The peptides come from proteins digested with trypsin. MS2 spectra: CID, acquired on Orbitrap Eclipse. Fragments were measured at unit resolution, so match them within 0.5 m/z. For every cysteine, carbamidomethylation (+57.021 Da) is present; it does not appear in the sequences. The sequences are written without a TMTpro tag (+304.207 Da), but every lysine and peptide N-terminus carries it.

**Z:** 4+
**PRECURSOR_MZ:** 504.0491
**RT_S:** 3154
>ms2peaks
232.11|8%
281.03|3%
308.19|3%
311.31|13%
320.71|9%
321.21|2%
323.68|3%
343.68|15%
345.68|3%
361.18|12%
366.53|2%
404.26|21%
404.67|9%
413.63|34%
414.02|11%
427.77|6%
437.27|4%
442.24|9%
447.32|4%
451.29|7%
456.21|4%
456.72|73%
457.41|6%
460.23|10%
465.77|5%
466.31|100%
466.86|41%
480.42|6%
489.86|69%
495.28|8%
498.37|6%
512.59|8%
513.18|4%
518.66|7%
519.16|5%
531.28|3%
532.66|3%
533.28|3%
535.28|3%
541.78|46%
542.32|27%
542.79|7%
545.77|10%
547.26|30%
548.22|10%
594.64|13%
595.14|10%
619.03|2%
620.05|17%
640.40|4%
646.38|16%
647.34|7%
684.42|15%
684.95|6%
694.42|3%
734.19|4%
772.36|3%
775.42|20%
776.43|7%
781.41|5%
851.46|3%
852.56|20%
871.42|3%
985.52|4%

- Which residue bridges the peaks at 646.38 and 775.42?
  The interval measures 129.04 and matches glutamate (E), residue mass 129.04.

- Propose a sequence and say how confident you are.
  - HGKPPIEVSVEGR - secure, 99%

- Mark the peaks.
  466.31 [b3++], 456.72 [b7+++], 489.86 [b8+++], 541.78 [y10++], 413.63 [b6+++], 547.26 [y5+], 775.42 [y7+], 620.05 [b6++], 646.38 [y6+], 684.42 [b7++], 594.64 [b11+++], 361.18 [y3+], 548.22 [y5+ 13C], 460.23 [y4+], 442.24 [b1+], 232.11 [y2+], 776.43 [y7+ 13C], 647.34 [y6+ 13C], 985.52 [y9+], 871.42 [y8-NH3+], 323.68 [y6++]

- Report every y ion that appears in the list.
  y2, y3, y4, y5, y6, y7, y9 and y10.

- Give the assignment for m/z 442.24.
  The annotation at m/z 442.24 is b1+, which stands for the first residue (H), charge 1+.